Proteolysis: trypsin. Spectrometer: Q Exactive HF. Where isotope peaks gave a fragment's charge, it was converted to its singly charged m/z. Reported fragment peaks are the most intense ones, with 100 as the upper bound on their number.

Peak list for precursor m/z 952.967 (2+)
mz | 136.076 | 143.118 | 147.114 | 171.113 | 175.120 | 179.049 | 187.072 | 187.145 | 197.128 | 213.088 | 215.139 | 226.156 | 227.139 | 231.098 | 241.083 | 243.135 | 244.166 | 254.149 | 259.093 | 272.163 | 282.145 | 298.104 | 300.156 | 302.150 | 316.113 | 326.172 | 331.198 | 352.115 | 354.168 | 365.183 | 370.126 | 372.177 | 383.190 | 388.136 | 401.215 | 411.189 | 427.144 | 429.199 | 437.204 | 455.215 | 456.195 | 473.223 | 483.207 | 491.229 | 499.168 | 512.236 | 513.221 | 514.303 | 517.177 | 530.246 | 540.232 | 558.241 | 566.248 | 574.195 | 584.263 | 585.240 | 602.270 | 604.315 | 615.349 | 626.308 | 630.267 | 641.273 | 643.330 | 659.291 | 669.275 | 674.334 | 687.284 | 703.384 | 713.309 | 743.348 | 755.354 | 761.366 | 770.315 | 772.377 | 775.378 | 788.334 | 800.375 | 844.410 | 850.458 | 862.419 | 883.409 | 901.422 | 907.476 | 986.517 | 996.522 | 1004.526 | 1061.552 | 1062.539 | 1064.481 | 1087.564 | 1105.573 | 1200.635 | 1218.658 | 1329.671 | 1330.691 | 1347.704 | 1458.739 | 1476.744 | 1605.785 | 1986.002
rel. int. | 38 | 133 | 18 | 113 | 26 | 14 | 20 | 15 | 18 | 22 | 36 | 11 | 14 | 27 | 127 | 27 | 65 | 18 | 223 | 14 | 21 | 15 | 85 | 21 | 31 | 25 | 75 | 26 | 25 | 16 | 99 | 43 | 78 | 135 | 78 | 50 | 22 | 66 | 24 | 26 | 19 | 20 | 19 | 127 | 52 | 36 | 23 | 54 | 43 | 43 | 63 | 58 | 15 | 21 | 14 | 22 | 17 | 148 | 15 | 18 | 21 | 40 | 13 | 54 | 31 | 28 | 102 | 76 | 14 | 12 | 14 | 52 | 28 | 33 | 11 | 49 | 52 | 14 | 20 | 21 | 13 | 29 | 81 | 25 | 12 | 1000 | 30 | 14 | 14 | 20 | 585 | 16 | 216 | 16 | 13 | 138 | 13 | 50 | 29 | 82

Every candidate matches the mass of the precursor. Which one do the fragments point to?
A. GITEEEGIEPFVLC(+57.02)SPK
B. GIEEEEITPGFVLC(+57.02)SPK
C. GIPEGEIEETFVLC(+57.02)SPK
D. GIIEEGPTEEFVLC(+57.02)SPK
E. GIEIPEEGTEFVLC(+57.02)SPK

Choice B (GIEEEEITPGFVLC(+57.02)SPK). Looking at matched b and y ions, we get 11 for A, 21 for B, 8 for C, 8 for D and 10 for E.

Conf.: high, 99%
Matched peaks: 143.118: a2 | 147.114: y1 | 171.113: b2 | 187.145: internal IT-CO | 197.128: internal IT-H2O | 215.139: internal IT | 226.156: y2-H2O | 227.139: y2-NH3 | 231.098: internal EE-CO | 241.083: internal EE-H2O | 243.135: internal IE | 244.166: y2 | 259.093: internal EE | 272.163: a3 | 282.145: b3-H2O | 300.156: b3 | 302.150: internal PGF | 331.198: y3 | 354.168: internal IEE-H2O | 370.126: internal EEE-H2O | 372.177: internal IEE | 388.136: internal EEE | 411.189: b4-H2O | 429.199: b4 | 473.223: y4-H2O | 491.229: y4 | 514.303: internal PGFVL | 517.177: internal EEEE | 530.246: a5 | 540.232: b5-H2O | 558.241: b5 | 604.315: y5 | 659.291: a6 | 669.275: b6-H2O | 674.334: internal PGFVLC(+57.02) | 687.284: b6 | 703.384: y6 | 772.377: a7 | 800.375: b7 | 850.458: y7 | 883.409: b8-H2O | 901.422: b8 | 907.476: y8 | 986.517: y9-H2O | 1004.526: y9 | 1087.564: y10-H2O | 1105.573: y10 | 1218.658: y11 | 1347.704: y12 | 1458.739: y13-H2O | 1476.744: y13 | 1605.785: y14